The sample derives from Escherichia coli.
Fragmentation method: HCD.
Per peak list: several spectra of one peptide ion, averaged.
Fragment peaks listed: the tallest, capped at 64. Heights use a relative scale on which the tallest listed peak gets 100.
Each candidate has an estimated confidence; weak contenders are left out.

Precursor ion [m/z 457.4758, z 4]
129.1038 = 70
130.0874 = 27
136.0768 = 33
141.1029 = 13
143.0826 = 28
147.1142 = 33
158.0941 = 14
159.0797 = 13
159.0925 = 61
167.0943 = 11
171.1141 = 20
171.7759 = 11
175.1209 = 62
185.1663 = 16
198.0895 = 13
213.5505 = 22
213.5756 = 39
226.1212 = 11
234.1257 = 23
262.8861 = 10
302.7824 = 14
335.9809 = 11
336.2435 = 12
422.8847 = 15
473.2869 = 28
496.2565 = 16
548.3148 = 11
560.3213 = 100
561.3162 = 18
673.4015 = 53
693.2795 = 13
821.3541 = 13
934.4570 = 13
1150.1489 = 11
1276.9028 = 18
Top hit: AADSC(cam)HVSQPTLSGQIR (probable)
Mods: carbamidomethylation on C5; Explained intensity: 35%; Source protein: DNA-binding transcriptional dual regulator OxyR (oxyR, P0ACQ4); Residues: 21-37; Order taken from the database: D3-T11, G14-I16
Annotation:
560.3213  y5
175.1209  y1
673.4015  y6
143.0826  b2
473.2869  y4
561.3162  y5 isotope
158.0941  y1-NH3